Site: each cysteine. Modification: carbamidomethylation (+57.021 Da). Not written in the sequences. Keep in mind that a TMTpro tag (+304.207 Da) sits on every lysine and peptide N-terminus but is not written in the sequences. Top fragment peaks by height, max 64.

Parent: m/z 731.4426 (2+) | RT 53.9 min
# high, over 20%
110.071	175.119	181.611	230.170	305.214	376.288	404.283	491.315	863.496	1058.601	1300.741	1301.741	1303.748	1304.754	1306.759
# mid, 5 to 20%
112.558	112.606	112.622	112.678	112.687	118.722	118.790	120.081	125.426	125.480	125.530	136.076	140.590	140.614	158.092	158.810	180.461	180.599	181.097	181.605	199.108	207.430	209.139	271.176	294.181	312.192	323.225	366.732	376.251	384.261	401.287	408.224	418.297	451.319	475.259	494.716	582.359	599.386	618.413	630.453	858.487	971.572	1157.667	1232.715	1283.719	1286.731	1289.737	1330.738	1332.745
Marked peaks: 175.119 (y1 +R); 401.287 (y3 +II); 599.386 (y5 +PT); 858.487 (y7 +QM); 971.572 (y8 +I); 1058.601 (y9 +S); 404.283 (b1 +V); 491.315 (b2 +S); 863.496 (b5 +IQM); 158.092 (y1-NH3); 271.176 (y2-NH3); 384.261 (y3-NH3); 582.359 (y5-NH3); 376.288 (a1); 294.181 (int. PTI-H2O); 312.192 (int. PTI); 305.214 (whole tag)
Proposed peptides:
  VSIQMPTIIR - confident
Mods: only the fixed ones
Calculated mass: 1460.8710 Da
Error: -0.2 ppm
Cleavages seen: 6 of 9

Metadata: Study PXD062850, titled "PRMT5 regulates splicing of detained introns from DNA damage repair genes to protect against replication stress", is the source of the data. Derived from Homo sapiens. Experimental condition: material: Merkel cell carcinoma cells. Peptides were generated by digestion with trypsin. Mass spectrometer: Orbitrap Eclipse. Fragmentation method: HCD.